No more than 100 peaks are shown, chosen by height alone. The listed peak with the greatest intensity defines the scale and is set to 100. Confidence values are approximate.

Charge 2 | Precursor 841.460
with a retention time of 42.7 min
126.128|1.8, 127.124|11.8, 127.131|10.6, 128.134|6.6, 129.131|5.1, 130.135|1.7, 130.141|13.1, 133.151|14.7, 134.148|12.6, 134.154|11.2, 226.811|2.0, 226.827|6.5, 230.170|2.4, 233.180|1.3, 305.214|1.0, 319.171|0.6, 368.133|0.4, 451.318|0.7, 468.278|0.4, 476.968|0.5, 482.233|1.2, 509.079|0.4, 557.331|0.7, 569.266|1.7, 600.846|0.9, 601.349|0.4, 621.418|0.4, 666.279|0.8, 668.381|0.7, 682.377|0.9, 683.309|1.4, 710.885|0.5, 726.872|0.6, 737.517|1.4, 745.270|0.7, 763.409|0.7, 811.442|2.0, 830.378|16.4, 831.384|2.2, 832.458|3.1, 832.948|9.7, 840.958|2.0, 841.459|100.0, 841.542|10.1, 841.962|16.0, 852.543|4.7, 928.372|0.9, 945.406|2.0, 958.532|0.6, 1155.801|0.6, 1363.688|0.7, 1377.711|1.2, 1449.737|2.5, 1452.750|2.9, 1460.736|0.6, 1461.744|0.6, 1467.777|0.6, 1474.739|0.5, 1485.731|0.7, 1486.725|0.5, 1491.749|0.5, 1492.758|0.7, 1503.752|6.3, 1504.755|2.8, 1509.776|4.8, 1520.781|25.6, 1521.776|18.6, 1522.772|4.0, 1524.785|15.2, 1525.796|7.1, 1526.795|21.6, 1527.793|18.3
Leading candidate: (+304.21)-K(+304.21)DFNSYGSR
Probability correct: 99%
Modifications: a TMTpro tag on the N-terminus and a TMTpro tag on K1 | Calculated mass: 1680.9081 Da | Bond coverage: 7 of 8 | From protein: Aconitate hydratase (acnA, Q6MIH9) | Protein positions: 704-712 | Species: Bdellovibrio bacteriovorus | Order not fixed by the main ion series: S8-R9
What each peak is:
mz,ion
126.128,tag reporter
127.124,tag reporter
127.131,tag reporter
128.134,tag reporter
129.131,tag reporter
130.135,tag reporter
130.141,tag reporter
133.151,tag reporter
134.148,tag reporter
134.154,tag reporter
305.214,intact tag
319.171,y3
482.233,y4
557.331,b4^2
569.266,y5
600.846,b5^2
601.349,b5^2 iso1
666.279,y6-17
682.377,b6^2
683.309,y6
710.885,b7^2
737.517,b1
830.378,y7
831.384,y7 iso1
832.458,precursor-18^2
832.948,precursor-17^2
841.459,precursor^2
841.962,precursor^2 iso1
852.543,b2
928.372,y8-17
945.406,y8

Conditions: Proteolytic enzyme: trypsin. Tandem mass spectra were obtained on Orbitrap Fusion Lumos.